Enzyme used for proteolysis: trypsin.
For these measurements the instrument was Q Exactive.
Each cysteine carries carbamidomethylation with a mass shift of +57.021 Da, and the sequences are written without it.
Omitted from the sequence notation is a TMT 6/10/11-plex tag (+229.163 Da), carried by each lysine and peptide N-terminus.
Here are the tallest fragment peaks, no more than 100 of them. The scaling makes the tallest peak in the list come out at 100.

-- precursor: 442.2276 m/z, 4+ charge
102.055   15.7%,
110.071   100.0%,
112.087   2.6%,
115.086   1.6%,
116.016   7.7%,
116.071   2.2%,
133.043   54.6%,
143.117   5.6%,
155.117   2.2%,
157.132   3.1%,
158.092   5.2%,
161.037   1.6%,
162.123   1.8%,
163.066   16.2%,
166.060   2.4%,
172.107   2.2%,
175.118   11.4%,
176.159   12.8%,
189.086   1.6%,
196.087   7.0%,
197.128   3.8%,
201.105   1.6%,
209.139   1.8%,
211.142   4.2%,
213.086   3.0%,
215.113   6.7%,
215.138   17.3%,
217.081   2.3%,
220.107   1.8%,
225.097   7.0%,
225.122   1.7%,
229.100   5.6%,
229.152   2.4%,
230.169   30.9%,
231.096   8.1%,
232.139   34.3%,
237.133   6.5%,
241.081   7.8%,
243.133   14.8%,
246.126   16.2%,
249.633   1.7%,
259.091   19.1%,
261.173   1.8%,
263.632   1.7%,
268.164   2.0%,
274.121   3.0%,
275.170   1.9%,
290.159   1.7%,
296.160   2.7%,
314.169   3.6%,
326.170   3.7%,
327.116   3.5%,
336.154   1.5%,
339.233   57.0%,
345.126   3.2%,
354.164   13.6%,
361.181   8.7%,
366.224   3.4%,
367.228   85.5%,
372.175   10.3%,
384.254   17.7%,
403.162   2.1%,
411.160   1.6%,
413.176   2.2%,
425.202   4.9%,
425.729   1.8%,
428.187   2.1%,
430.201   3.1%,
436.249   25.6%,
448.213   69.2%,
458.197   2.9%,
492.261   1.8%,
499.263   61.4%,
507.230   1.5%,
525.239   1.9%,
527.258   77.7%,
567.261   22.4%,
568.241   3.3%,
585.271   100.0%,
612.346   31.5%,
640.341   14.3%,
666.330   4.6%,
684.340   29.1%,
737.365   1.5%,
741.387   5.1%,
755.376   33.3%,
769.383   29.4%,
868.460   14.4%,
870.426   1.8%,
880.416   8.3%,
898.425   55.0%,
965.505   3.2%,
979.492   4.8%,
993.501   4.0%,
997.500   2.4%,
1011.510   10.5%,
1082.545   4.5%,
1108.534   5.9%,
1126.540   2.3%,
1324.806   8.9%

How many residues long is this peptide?
13 amino acid residues.

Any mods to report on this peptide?
None to report.

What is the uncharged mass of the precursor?
With 1.00728 as the proton mass, (m/z − 1.00728) × 4 = 1764.881 Da.

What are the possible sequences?
* HCLEELAVHSEGR: near certain, 99%

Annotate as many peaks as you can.
102.055 immonium E
110.071 immonium H
112.087 immonium R-NH3
133.043 immonium C(cam)
158.092 y1-NH3
175.118 y1
189.086 internal SE-CO
209.139 internal VH-CO
215.113 y2-NH3
215.138 internal LE-CO
217.081 internal SE
225.097 internal HS
225.122 internal LE-H2O
230.169 intact tag
231.096 internal EE-CO
232.139 y2
237.133 internal VH
241.081 internal EE-H2O
243.133 internal LE
246.126 internal CL-CO
259.091 internal EE
274.121 internal CL
290.159 y8^3
296.160 internal ELA-H2O
314.169 internal ELA
339.233 a1
354.164 internal LEE-H2O
361.181 y3
367.228 b1
372.175 internal LEE
403.162 internal CLE
411.160 internal HSEG
425.729 y8-H2O^2
430.201 y4-H2O
448.213 y4
527.258 b2
567.261 y5-H2O
568.241 y5-NH3
585.271 y5
612.346 a3
640.341 b3
666.330 y6-H2O
684.340 y6
737.365 y7-H2O
741.387 a4
755.376 y7
769.383 b4
868.460 y8
870.426 a5
880.416 b5-H2O
898.425 b5
979.492 y9-H2O
993.501 b6-H2O
997.500 y9
1011.510 b6
1082.545 b7
1108.534 y10-H2O
1126.540 y10